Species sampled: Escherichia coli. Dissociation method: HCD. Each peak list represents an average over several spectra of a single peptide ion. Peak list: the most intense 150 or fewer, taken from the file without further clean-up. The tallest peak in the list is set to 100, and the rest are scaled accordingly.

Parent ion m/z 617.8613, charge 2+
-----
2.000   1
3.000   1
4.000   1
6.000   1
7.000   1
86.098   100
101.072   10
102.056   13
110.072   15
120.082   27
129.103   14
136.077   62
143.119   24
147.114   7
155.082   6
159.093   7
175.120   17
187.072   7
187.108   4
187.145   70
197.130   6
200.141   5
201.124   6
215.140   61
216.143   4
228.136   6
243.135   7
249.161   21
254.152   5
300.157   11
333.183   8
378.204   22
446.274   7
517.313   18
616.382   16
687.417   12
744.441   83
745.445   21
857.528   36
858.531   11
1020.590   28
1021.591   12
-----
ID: TLYLGAVAATVR (high, 99%)
Modified residues: none | Explained intensity: 74% | Organism: Escherichia coli | Order not shown by the fragments: T1-L2, A6-V7, A9-V11
Interpreted peaks: 86.10: immonium L/I; 744.44: y8; 187.15: a2; 136.08: immonium Y; 215.14: b2; 857.53: y9; 1020.59: y10; 378.20: b3; 745.45: y8 M+1; 517.31: y5; 175.12: y1; 687.42: y7; 1021.59: y10 M+1; 858.53: y9 M+1; 446.27: y4; 228.14: int(GAV); 201.12: int(TV); 197.13: b2-H2O; 216.14: b2 M+1